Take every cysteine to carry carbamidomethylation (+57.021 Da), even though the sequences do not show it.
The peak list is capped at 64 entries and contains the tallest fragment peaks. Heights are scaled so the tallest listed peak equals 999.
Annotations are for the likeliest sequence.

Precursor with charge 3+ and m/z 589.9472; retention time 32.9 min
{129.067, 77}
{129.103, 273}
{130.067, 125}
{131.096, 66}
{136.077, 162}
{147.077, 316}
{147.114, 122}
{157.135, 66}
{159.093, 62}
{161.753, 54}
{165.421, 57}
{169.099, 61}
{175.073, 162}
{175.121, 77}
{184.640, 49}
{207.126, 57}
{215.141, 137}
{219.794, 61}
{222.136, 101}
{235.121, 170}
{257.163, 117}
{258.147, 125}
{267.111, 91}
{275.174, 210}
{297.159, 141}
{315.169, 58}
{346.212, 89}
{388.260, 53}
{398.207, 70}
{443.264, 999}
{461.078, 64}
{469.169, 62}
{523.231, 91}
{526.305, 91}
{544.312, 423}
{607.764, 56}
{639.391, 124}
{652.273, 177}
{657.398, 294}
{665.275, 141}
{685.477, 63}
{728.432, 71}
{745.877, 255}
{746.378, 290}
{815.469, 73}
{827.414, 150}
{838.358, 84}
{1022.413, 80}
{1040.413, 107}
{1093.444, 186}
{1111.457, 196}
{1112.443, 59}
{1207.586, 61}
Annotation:
m/z 443.26: y4
m/z 544.31: y5
m/z 147.08: a2
m/z 657.40: y6
m/z 129.10: y1-H2O
m/z 275.17: y2
m/z 1111.46: b10
m/z 1093.44: b10-H2O
m/z 652.27: b6
m/z 235.12: internal PH
m/z 175.07: b2
m/z 297.16: internal PAQ
m/z 665.28: internal PHEWD
m/z 215.14: internal LT
m/z 258.15: y2-NH3
m/z 639.39: y6-H2O
m/z 147.11: y1
m/z 257.16: y2-H2O
m/z 1040.41: b9
m/z 222.14: y4(2+)
m/z 267.11: internal HE
m/z 526.31: y5-H2O
m/z 523.23: b5
m/z 346.21: y3
m/z 838.36: b7
m/z 1022.41: b9-H2O
m/z 815.47: y8
m/z 728.43: y7
m/z 398.21: internal TPAQ
m/z 159.09: Imm-W
m/z 169.10: internal PA
m/z 207.13: internal PH-CO
Peptide call: SSNPHEWDSALTPAQK
Reliability: almost certain
Mods: none | Theoretical neutral mass: 1766.8224 Da | Precursor mass error: -1.5 ppm | Cleavages seen: 12 of 15 | Species: Trichoplusia ni | Observed mass: 1766.820 Da | Order not shown by the fragments: N3-H5

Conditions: Derived from Trichoplusia ni. The sample: strain: High Five cells; material: purified recombinant human UBR4/KCMF1/CALM1 complex with copurified insect proteins; extract: HisTrap affinity and size-exclusion purification. The enzyme used for digestion was trypsin. The instrument in this experiment was Orbitrap Exploris 480; ions were fragmented by HCD.